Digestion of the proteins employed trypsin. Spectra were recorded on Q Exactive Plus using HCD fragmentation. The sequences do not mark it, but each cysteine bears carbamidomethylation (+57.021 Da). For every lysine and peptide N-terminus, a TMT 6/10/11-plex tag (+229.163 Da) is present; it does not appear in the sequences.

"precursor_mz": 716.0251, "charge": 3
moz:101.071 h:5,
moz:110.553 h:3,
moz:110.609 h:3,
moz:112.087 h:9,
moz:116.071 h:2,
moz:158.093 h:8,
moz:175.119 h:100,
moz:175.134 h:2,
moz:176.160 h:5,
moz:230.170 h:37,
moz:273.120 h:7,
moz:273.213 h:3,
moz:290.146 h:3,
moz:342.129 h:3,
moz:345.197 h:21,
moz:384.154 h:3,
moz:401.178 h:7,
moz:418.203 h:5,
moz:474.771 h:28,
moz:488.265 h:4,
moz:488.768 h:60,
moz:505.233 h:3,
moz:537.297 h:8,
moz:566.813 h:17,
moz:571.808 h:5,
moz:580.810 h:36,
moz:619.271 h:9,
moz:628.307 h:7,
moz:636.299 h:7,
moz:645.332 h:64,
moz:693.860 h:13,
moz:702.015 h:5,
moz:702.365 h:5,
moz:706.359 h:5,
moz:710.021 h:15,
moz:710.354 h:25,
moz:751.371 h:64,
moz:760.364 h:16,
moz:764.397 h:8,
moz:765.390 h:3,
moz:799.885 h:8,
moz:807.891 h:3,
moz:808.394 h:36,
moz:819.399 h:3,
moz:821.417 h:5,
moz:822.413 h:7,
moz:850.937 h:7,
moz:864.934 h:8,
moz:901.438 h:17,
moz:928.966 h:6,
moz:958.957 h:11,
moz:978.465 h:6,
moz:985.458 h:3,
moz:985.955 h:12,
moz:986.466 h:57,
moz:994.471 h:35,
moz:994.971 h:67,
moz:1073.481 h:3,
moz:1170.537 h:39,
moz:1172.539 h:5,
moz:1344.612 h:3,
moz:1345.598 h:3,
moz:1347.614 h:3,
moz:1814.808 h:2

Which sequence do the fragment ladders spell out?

The precursor has m/z 716.0251 and charge 3+, which gives a neutral mass of 2145.053 Da.

y series, C-terminal end first, starting from the mass of water plus a proton (19.018):
y1 175.119: +156.101 = R
y2 290.146: +115.027 = D
y3 418.203: +128.057 = Q
y5 645.332: +227.129 = a gap (could be A + R, or L/I + N, or Q + V, in either order)
y6 760.364: +115.032 = D
y(n) 1073.481: +313.117 = a gap of unknown composition
y(n) 1170.537: +97.056 = P
Intact peptide (MH+) less the final y ion: 975.52 = a gap of unknown composition

b series from the N-terminal end, starting value H+ (1.007):
b1 345.197: +344.190 = D with the terminal +229.16
b2 505.233: +160.036 = C(+57.02)
b3 619.271: +114.038 = N

b 619.271 plus y 1170.537 differs from the neutral mass plus two protons by 357.26 = K(+229.16)

These singly charged ions give only part of the sequence: DCNKP[313.117]D[227.129]QDR.

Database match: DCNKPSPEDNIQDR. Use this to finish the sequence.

The gap of 313.117 is SPE, calculated 313.127.
The gap of 227.129 is NI, calculated 227.127.
The peptide's calculated mass is 2145.053 Da.

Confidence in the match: 0.99
Assigned peaks: 101.071: imm. Q; 112.087: imm. R-NH3; 158.093: y_1-NH3; 175.119: y_1; 230.170: intact tag; 273.120: y_2-NH3; 290.146: y_2; 342.129: int. PED; 345.197: b_1; 401.178: y_3-NH3; 418.203: y_3; 488.768: b_4 2+; 505.233: b_2; 537.297: b_5 2+; 571.808: b_6-H2O 2+; 580.810: b_6 2+; 619.271: b_3; 628.307: y_5-NH3; 645.332: y_5; 693.860: b_8 2+; 710.021: precursor-H2O 3+; 710.354: precursor-NH3 3+; 751.371: b_9 2+; 760.364: y_6; 764.397: y_11 2+; 799.885: b_10-NH3 2+; 808.394: b_10 2+; 821.417: y_12 2+; 864.934: b_11 2+; 901.438: y_13 2+; 928.966: b_12 2+; 1073.481: y_9; 1170.537: y_10